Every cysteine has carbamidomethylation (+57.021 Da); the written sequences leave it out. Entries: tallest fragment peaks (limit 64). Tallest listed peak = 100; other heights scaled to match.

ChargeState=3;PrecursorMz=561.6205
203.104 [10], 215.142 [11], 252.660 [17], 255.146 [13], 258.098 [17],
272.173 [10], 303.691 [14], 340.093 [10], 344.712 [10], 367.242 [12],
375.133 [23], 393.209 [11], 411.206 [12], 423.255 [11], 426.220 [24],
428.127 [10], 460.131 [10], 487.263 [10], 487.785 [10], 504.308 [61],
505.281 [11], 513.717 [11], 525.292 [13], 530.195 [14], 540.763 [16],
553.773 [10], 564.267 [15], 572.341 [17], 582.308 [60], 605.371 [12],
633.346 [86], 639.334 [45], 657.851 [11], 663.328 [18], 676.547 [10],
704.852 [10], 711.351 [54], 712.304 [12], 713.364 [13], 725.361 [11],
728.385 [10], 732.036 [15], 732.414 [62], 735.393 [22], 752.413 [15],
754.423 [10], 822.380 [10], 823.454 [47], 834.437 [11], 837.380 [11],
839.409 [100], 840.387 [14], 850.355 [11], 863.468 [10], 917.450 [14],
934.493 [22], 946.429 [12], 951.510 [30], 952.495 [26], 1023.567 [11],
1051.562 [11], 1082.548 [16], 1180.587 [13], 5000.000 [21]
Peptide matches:
1. ILMENMQALNVNHR, 99%
Modifications: none
Error: +0.3 ppm
Fragment annotation:
375.133: int. MEN
426.220: y3
487.263: b4
525.292: y4
639.334: y5
663.328: y11^2
735.393: y6-NH3
752.413: y6
823.454: y7
934.493: y8-NH3
951.510: y8
1082.548: y9

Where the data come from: This sample is of Adineta vaga origin. Sample details: material: whole animal soluble protein extract. The digesting enzyme was trypsin. Mass spectrometer: timsTOF Pro.